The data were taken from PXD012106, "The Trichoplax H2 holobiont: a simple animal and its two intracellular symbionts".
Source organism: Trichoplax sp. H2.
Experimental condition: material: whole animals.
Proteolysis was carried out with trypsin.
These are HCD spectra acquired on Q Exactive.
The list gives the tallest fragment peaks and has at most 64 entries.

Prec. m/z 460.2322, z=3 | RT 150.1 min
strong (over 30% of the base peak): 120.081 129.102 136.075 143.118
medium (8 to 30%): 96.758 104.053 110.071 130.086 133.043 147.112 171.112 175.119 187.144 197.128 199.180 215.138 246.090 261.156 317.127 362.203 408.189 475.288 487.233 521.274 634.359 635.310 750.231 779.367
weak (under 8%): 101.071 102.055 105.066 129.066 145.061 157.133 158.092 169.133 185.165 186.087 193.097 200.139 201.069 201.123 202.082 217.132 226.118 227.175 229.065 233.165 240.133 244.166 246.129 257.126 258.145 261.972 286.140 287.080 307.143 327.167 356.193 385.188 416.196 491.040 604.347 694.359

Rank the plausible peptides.
AVMNALGSC(cam)LTNK (99%)

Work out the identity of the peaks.
147.112: y1
261.156: y2
362.203: y3
475.288: y4
779.367: y7
171.112: b2
416.196: b4
487.233: b5
129.102: y1-H2O
130.086: y1-NH3
143.118: a2
240.133: internal-LGS-H2O
258.145: internal-LGS
317.127: internal-MNA
356.193: internal-NALG
104.053: Imm-M
133.043: Imm-C(cam)

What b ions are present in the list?
b2, b4 and b5.

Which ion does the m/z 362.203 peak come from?
The ion at m/z 362.203 is y3, corresponding to the last 3 residues (TNK), charge 1+.

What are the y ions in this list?
y1, y2, y3, y4 and y7.

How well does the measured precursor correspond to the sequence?
Computed m/z 460.2321, giving +0.2 ppm error.